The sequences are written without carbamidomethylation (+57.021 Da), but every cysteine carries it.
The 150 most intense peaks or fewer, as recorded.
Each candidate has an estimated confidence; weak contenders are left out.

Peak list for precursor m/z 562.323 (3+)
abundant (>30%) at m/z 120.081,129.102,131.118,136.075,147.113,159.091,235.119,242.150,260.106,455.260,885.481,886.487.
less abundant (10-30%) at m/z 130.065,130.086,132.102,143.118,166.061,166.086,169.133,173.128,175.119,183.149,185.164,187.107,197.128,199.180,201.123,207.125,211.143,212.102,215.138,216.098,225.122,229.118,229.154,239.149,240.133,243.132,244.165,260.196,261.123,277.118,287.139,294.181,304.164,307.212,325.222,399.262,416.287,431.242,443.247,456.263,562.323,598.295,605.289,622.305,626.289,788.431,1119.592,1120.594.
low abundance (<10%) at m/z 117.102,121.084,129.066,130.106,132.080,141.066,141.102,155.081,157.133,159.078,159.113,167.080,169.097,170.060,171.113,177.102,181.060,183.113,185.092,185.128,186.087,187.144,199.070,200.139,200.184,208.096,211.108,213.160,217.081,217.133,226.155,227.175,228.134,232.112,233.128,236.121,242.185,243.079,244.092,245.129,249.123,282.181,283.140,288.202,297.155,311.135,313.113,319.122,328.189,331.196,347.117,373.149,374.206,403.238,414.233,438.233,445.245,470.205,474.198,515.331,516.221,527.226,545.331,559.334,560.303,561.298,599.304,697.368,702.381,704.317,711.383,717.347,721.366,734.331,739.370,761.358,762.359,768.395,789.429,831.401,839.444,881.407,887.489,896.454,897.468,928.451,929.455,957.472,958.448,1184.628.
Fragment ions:
* 147.113 = y1
* 260.196 = y2
* 416.287 = y4
* 545.331 = y5
* 788.431 = y7
* 885.481 = y8
* 443.247 = y8^2
* 1119.592 = y10
* 560.303 = y10^2
* 242.150 = b2
* 129.102 = y1-H2O
* 130.086 = y1-NH3
* 242.185 = y2-H2O
* 399.262 = y4-NH3
* 225.122 = b2-NH3
* 562.323 = precursor^3
* 159.091 = imm(W)
* 130.106 = y1-H2O+i
* 789.429 = y7+i
* 886.487 = y8+i
* 887.489 = y8+2i
* 1120.594 = y10+i
Top candidate: LQKPVPHPGWEGVLK
Chance of being right: 99%
Chemical formula: C80H125N21O19
Explained intensity: 27%
Cleavages seen: 8 of 14
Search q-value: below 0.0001
Source protein: Carboxylic ester hydrolase (cel.2, A0AB12XWH9)
Location: 61-75
Measured neutral mass: 1683.947 Da
Residues the ladder does not order: L1-Q2, K3-V5, P6-H7, G9-W10, G12-V13

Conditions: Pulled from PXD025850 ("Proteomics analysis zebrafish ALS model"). Source species: Danio rerio. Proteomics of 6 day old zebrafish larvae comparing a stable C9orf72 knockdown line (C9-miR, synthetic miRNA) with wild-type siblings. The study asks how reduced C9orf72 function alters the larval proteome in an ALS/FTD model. Sample details: material: whole larvae; time: 6 days post fertilization. The sample was digested using trypsin. Instrument = Q Exactive.